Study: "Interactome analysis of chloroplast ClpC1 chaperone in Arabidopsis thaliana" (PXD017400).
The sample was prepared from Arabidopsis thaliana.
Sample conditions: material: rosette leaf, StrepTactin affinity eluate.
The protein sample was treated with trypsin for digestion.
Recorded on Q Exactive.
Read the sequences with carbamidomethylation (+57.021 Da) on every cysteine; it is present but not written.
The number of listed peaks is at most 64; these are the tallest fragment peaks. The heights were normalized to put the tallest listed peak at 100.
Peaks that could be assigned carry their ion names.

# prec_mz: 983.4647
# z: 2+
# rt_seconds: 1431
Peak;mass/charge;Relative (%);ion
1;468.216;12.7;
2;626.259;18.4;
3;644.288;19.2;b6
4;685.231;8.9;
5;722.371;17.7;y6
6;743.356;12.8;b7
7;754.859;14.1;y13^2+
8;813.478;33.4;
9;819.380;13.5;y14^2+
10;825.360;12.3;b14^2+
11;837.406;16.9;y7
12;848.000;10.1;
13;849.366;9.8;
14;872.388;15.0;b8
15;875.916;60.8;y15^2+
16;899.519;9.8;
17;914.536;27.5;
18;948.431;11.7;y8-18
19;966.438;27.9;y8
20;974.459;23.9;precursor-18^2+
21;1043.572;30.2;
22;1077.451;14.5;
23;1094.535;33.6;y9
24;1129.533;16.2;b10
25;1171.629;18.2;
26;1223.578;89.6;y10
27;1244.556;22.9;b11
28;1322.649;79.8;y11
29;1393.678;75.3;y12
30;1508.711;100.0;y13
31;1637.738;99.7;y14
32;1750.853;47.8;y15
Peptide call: SQLEDAVEKEDFEEAVK
Conf.: confident
Close rivals: none close
Mods: none | Chemical formula: C84H132N20O34 | Mass error: -3.4 ppm | Share of listed intensity explained: 81% | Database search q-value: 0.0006 | Precursor neutral mass: 1964.915 Da | Stretches of unproven order: S1-Q2, F12-E14, A15-K17